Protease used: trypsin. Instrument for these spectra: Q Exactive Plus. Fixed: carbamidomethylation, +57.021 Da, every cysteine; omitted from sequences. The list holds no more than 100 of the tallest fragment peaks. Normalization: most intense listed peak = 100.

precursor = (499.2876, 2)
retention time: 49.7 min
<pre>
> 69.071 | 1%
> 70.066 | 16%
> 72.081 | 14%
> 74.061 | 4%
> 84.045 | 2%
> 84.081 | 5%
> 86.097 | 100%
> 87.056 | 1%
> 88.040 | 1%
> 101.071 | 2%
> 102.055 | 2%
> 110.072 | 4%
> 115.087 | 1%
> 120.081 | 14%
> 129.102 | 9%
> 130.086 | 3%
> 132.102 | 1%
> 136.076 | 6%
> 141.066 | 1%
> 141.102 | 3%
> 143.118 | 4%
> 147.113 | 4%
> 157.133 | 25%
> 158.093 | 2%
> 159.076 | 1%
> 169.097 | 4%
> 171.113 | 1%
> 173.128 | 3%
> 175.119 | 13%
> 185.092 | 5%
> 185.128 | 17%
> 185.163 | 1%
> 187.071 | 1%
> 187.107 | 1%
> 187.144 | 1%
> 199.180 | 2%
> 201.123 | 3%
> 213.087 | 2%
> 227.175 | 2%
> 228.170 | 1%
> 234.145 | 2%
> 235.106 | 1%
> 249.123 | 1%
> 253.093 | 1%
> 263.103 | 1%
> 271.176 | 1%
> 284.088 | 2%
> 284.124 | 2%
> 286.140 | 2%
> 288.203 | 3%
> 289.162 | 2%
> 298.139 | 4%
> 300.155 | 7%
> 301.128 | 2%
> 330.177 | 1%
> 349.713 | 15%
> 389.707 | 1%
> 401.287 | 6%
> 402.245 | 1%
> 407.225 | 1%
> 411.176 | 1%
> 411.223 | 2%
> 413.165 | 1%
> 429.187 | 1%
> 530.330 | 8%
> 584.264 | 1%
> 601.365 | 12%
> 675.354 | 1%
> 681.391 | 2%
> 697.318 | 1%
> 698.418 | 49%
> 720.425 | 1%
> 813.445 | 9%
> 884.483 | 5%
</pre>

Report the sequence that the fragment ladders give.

Neutral precursor mass: 996.561 Da, from m/z 499.2876 at charge 2+.

y series read C-terminus first; origin at water plus a proton (19.018):
y1 175.119: +156.101 = R
y2 288.203: +113.084 = L/I
y3 401.287: +113.084 = L/I
y4 530.330: +129.043 = E
y5 601.365: +71.035 = A
y6 698.418: +97.053 = P
y7 813.445: +115.027 = D
y8 884.483: +71.038 = A
Delta mass, final y ion to intact peptide (MH+): 113.08 = L/I

b series (read from the N-terminus; start 1.007, a proton):
b2 185.128: +184.121 = a gap (could be A + L/I, in either order)
b3 300.155: +115.027 = D

The matching sequence is LADPAELLR, which has a calculated mass of 996.560 Da. The steps do not tell L from I, so the letters chosen there are not shown by the ladders.

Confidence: high
What each peak is: 175.119 is y1, 288.203 is y2, 401.287 is y3, 530.330 is y4, 601.365 is y5, 698.418 is y6, 349.713 is y6++, 813.445 is y7, 407.225 is y7++, 884.483 is y8, 185.128 is b2, 300.155 is b3, 158.093 is y1-NH3, 271.176 is y2-NH3, 681.391 is y6-NH3, 157.133 is a2, 141.102 is int. PA-CO, 159.076 is int. AD-CO, 169.097 is int. PA, 185.092 is int. DP-CO, 187.071 is int. AD, 199.180 is int. LL-CO, 213.087 is int. DP, 227.175 is int. LL, 284.124 is int. ADP, 298.139 is int. PAE, 411.223 is int. PAEL, 413.165 is int. DPAE, 70.066 is Imm-P, 84.045 is Imm-E-H2O, 86.097 is Imm-L/I, 88.040 is Imm-D, 102.055 is Imm-E